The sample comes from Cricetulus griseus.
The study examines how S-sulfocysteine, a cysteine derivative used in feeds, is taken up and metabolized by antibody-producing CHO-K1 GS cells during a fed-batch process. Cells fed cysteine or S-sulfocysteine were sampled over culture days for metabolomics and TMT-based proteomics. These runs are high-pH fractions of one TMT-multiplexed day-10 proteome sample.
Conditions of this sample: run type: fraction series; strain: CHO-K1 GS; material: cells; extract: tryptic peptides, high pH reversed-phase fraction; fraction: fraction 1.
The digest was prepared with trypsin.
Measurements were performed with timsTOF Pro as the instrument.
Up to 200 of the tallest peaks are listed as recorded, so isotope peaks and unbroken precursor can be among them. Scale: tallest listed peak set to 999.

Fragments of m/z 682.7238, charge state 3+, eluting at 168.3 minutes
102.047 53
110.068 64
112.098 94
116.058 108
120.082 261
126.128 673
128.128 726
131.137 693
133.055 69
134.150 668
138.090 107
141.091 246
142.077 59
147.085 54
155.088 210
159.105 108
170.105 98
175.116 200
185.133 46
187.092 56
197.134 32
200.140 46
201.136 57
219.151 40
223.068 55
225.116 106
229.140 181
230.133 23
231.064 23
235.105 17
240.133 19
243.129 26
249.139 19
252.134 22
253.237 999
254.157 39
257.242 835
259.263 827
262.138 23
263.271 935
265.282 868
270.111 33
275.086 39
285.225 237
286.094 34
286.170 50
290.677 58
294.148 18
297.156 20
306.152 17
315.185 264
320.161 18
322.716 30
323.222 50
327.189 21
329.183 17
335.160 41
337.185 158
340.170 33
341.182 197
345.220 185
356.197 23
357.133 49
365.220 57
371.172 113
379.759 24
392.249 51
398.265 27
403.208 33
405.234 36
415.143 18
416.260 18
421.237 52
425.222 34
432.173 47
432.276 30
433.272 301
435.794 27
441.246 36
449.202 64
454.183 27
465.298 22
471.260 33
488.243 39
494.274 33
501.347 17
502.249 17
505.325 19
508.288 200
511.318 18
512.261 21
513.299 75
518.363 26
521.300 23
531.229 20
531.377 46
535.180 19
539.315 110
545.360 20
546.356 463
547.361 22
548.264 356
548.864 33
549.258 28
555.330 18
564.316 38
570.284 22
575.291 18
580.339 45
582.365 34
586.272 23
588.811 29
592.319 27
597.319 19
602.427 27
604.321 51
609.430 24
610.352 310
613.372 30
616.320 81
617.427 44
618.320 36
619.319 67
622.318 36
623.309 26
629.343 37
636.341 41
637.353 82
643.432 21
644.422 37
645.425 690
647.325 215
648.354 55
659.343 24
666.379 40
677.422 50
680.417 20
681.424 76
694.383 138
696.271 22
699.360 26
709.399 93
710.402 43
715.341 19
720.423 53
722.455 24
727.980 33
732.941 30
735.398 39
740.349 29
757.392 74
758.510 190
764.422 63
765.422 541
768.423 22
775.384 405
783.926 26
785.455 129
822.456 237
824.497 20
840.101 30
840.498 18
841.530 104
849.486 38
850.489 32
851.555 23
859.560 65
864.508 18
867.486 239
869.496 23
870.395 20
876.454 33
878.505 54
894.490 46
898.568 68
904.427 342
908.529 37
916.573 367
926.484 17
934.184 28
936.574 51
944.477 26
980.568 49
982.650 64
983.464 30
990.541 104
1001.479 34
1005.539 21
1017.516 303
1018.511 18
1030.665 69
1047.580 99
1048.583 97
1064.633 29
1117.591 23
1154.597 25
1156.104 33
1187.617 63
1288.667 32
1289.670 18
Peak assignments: 175.116 [y1+], 548.264 [y4+], 647.325 [y5+], 775.384 [y6+], 904.427 [y7+], 1017.516 [y8+], 1187.617 [y10+], 1288.667 [y11+], 433.272 [b1+], 546.356 [b2+], 645.425 [b3+], 758.510 [b4+], 859.560 [b5+], 916.573 [b6+], 432.173 [y3-NH3+], 531.229 [y4-NH3+], 841.530 [b5-H2O+], 898.568 [b6-H2O+], 518.363 [a2+], 617.427 [a3+], 441.246 [internal QVVN], 126.128 [reporter], 128.128 [reporter], 131.137 [reporter], 134.150 [reporter], 547.361 [b2+ M+1], 1018.511 [y8+ M+1], 1289.670 [y11+ M+1]
Rank 1: (tmtpro)-QIVLTGILEQVVNC(cam)R
Est. probability: 99%
Other candidates: none close
Mods: a TMTpro tag on the N-terminus and carbamidomethylation on C14
Formula: C83[13C]7H157N23[15N]2O26S
Theoretical neutral mass: 2045.1628 Da
Bond coverage: 12 of 14
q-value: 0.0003
Order not shown by the fragments: V12-C14